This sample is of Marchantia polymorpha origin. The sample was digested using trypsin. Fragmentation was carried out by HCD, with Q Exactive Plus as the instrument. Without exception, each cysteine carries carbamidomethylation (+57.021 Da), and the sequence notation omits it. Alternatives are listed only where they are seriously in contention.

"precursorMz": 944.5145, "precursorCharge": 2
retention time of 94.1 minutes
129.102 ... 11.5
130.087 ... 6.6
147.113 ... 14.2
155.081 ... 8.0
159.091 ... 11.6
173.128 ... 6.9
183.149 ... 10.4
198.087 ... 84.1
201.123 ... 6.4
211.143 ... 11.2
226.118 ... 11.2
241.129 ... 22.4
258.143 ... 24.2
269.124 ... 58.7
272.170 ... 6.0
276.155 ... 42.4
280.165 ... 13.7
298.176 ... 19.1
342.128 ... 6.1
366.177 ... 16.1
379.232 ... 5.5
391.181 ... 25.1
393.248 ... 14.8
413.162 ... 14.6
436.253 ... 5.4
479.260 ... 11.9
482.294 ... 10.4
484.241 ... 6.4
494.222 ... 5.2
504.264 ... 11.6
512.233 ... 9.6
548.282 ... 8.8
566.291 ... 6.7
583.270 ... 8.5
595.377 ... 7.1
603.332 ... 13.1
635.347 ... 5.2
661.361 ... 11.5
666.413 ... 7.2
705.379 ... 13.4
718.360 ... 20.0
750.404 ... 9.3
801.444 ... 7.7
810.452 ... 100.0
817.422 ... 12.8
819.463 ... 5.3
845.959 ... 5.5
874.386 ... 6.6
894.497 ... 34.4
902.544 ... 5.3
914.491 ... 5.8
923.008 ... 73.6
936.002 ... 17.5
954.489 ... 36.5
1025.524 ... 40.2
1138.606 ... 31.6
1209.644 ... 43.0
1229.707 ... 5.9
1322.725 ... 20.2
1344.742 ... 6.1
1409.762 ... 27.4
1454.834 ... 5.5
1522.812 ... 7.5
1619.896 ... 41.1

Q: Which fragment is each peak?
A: 129.102 (y1-H2O) | 130.087 (y1-NH3) | 147.113 (y1) | 173.128 (internal LS-CO) | 183.149 (internal PL-CO) | 198.087 (b2) | 201.123 (internal LS) | 211.143 (internal PL) | 241.129 (a3) | 258.143 (y2-H2O) | 269.124 (b3) | 276.155 (y2) | 280.165 (internal PLS-H2O) | 298.176 (internal PLS) | 366.177 (b4) | 379.232 (internal PAPL) | 391.181 (y3) | 479.260 (b5) | 482.294 (internal PLSLA) | 504.264 (y4) | 548.282 (b6-H2O) | 566.291 (b6) | 595.377 (internal PLSLAL) | 603.332 (y5) | 661.361 (b7-H2O) | 705.379 (y13²⁺) | 718.360 (y6) | 801.444 (y15-H2O²⁺) | 810.452 (y15²⁺) | 817.422 (y7) | 894.497 (y17²⁺) | 936.002 (precursor-NH3²⁺) | 954.489 (y8) | 1025.524 (y9) | 1138.606 (y10) | 1209.644 (y11) | 1322.725 (y12) | 1409.762 (y13) | 1619.896 (y15)

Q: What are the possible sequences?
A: {"(carb)-GPAPLSLALAHVDVIDEK": "probable, 90%"}

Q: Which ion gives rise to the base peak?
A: m/z 810.452 is labelled y15²⁺, which refers to the last 15 residues (PLSLALAHVDVIDEK), charge 2+.

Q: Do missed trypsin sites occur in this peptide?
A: Missed sites: 0.

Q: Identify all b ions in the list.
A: b2, b3, b4, b5 and b6.